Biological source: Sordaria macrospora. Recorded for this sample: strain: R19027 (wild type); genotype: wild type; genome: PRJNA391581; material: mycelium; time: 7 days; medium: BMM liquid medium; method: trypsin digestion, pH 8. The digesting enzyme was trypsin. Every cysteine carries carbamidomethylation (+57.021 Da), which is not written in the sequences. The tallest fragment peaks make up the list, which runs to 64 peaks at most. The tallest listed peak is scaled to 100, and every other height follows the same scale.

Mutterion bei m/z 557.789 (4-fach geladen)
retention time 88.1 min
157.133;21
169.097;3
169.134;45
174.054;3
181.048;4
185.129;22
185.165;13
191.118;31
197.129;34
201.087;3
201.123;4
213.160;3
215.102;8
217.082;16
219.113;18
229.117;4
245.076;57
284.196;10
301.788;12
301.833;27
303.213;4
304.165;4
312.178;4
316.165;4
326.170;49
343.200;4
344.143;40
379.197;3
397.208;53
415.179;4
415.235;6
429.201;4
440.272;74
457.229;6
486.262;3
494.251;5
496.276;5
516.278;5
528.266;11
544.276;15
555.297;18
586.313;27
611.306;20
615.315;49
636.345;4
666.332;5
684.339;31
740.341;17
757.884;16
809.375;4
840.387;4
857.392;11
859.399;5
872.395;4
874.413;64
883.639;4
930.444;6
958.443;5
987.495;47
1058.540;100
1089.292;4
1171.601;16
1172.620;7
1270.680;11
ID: FAPVEAVDEVIALW(kyn)EDHRK - probable, 90%
Modifications: oxidation to kynurenine on W14
Formula: C101H154N26O31
Calculated monoisotopic mass: 2227.1273 Da
Share of listed intensity explained: 88%
Cleavages seen: 15 of 18
Source protein: serine--tRNA ligase (SMACR_07013, A0A8S8ZA81)
Residues: 51-69
Order taken from the database: F1-A2, D8-E9, R18-K19
What each peak is:
157.133;21 [internal IA-CO]
169.097;3 [internal AP]
169.134;45 [internal PV-CO]
174.054;3 [unassigned]
181.048;4 [unassigned]
185.129;22 [internal IA]
185.165;13 [internal VI-CO]
191.118;31 [a2]
197.129;34 [internal PV]
201.087;3 [internal EA]
201.123;4 [internal VE-CO]
213.160;3 [internal VI]
215.102;8 [internal VD]
217.082;16 [internal DE-CO]
219.113;18 [b2]
229.117;4 [internal VE]
245.076;57 [internal DE]
284.196;10 [internal VIA]
301.788;12 [unassigned]
301.833;27 [unassigned]
303.213;4 [y2]
304.165;4 [internal LW(kyn)]
312.178;4 [unassigned]
316.165;4 [b3]
326.170;49 [internal PVE]
343.200;4 [unassigned]
344.143;40 [internal VDE]
379.197;3 [unassigned]
397.208;53 [internal APVE]
415.179;4 [internal EAVD]
415.235;6 [b4]
429.201;4 [y6-NH3^2+]
440.272;74 [y3]
457.229;6 [internal DEVI]
486.262;3 [unassigned]
494.251;5 [y7^2+]
496.276;5 [internal PVEAV]
516.278;5 [a5]
528.266;11 [unassigned]
544.276;15 [b5]
555.297;18 [y4]
586.313;27 [y9^2+]
611.306;20 [internal PVEAVD]
615.315;49 [b6]
636.345;4 [unassigned]
666.332;5 [y5-H2O]
684.339;31 [y5]
740.341;17 [unassigned]
757.884;16 [y12^2+]
809.375;4 [unassigned]
840.387;4 [unassigned]
857.392;11 [y6-NH3]
859.399;5 [unassigned]
872.395;4 [unassigned]
874.413;64 [y6]
883.639;4 [unassigned]
930.444;6 [unassigned]
958.443;5 [b9]
987.495;47 [y7]
1058.540;100 [y8]
1089.292;4 [unassigned]
1171.601;16 [y9]
1172.620;7 [unassigned]
1270.680;11 [y10]